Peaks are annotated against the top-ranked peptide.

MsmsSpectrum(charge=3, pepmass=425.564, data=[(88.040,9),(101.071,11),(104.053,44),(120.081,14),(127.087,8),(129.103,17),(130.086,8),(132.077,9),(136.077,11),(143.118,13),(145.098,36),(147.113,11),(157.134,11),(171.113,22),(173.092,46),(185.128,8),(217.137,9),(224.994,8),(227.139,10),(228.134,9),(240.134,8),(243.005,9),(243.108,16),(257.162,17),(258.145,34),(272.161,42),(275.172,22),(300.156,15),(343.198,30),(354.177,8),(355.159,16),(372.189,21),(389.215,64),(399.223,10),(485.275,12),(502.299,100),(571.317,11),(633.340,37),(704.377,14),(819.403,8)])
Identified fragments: 147.113 y1+, 275.172 y2+, 389.215 y3+, 502.299 y4+, 633.340 y5+, 704.377 y6+, 819.403 y7+, 173.092 b2+, 272.161 b3+, 343.198 b4+, 129.103 y1-H2O+, 130.086 y1-NH3+, 257.162 y2-H2O+, 258.145 y2-NH3+, 372.189 y3-NH3+, 485.275 y4-NH3+, 145.098 a2+, 143.118 int. AV-CO, 157.134 int. AL-CO, 171.113 int. AV, 185.128 int. AL, 228.134 int. LN, 243.108 int. NQ, 300.156 int. ALD, 399.223 int. VALD, 88.040 D immonium, 101.071 Q immonium, 104.053 M immonium
Top hit: TAVALDAMLNQK 99%
Mods: none | Formula: C54H95N15O18S | Backbone bonds with an ion: 10 of 11 | Species: Verticillium dahliae | Measured neutral mass: 1273.670 Da

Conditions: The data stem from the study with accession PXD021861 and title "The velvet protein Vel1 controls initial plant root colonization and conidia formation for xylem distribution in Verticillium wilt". The sample is from Verticillium dahliae JR2. Proteolytic enzyme: trypsin. Run on Q Exactive HF. These are deconvoluted peaks, so an ion of higher charge, the precursor included, can appear at its 1+ m/z.